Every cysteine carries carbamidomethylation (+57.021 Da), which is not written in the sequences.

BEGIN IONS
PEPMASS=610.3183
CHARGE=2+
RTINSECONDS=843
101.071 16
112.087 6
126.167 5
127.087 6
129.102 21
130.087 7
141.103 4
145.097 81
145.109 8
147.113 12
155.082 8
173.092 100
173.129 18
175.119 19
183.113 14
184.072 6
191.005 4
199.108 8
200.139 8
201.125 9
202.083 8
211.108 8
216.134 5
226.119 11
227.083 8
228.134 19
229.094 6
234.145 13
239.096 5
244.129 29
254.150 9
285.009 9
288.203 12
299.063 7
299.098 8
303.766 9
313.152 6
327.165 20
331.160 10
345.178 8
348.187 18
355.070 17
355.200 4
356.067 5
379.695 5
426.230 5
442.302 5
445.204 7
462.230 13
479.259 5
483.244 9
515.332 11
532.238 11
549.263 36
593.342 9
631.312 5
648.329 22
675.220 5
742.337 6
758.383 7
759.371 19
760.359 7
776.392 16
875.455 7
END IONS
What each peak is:
147.113: y1+
234.145: y2+
348.187: y3+
462.230: y4+
549.263: y5+
648.329: y6+
776.392: y7+
875.455: y8+
173.092: b2+
244.129: b3+
345.178: b4+
129.102: y1-H2O+
130.087: y1-NH3+
331.160: y3-NH3+
445.204: y4-NH3+
532.238: y5-NH3+
758.383: y7-H2O+
759.371: y7-NH3+
379.695: y7-H2O++
155.082: b2-H2O+
226.119: b3-H2O+
327.165: b4-H2O+
426.230: b5-H2O+
145.097: a2+
216.134: a3+
173.129: int. TV-CO
183.113: int. TV-H2O
184.072: int. SN-H2O
200.139: int. VQ-CO
201.125: int. TV
202.083: int. SN
228.134: int. VQ
229.094: int. NN
101.071: imm. Q
Likeliest peptide: TAATVQVSNNSK (prob. 99%)
Formula: C49H86N16O20
Share of listed intensity explained: 72%
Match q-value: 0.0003
Species: Drosophila melanogaster
Observed mass: 1218.622 Da

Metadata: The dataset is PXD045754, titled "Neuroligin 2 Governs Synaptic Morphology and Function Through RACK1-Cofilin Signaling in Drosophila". The sample originates from Drosophila melanogaster. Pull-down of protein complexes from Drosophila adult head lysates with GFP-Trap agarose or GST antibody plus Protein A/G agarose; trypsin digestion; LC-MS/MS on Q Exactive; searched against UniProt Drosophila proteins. The sample: extract: affinity pull-down. The digest was prepared with trypsin. Instrument and fragmentation method: Q Exactive, HCD.